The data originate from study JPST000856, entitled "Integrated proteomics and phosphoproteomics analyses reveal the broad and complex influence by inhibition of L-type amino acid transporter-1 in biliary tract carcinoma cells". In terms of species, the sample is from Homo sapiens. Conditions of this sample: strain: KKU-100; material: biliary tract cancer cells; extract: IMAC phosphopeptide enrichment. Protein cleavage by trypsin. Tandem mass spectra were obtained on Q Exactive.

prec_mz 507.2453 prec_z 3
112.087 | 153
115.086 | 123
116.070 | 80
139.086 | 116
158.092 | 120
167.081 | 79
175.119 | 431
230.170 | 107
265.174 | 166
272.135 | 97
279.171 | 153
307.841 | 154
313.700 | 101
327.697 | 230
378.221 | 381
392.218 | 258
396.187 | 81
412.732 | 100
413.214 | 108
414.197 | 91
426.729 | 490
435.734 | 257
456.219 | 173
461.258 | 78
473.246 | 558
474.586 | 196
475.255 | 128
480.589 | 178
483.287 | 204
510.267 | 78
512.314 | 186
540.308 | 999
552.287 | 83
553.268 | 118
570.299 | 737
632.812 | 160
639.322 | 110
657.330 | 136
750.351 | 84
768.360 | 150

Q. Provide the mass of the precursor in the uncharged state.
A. 1518.714 Da. Working: subtract the proton mass 1.00728 from the m/z, then multiply by 3.

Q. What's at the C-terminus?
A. Arginine [R].

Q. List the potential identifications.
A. (tmt)-GRGGPES(ph)PPSNR [very high]

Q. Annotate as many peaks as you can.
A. 540.31 [b4-NH3], 570.30 [y5], 473.25 [y4], 426.73 [b7-H3PO4 2+], 175.12 [y1], 392.22 [b6 2+], 327.70 [b5 2+], 483.29 [b3-NH3], 474.59 [p-H3PO4 3+], 456.22 [y4-NH3], 279.17 [b4 2+], 112.09 [imm R-NH3], 768.36 [y7-H3PO4], 475.26 [b8-H3PO4 2+], 158.09 [y1-NH3], 553.27 [y5-NH3], 639.32 [y6-H3PO4], 230.17 [whole tag], 272.14 [y2-NH3], 552.29 [y5-H2O], 396.19 [PPSN internal]

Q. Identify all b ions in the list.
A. b4, b5 and b6.

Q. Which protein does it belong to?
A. Rho GTPase-activating protein SYDE1 (SYDE1, Q6ZW31), residues 639 to 650.

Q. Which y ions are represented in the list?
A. y1, y4 and y5.

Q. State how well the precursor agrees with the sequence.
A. The theoretical value, m/z 507.2454, yields a relative error of -0.2 ppm.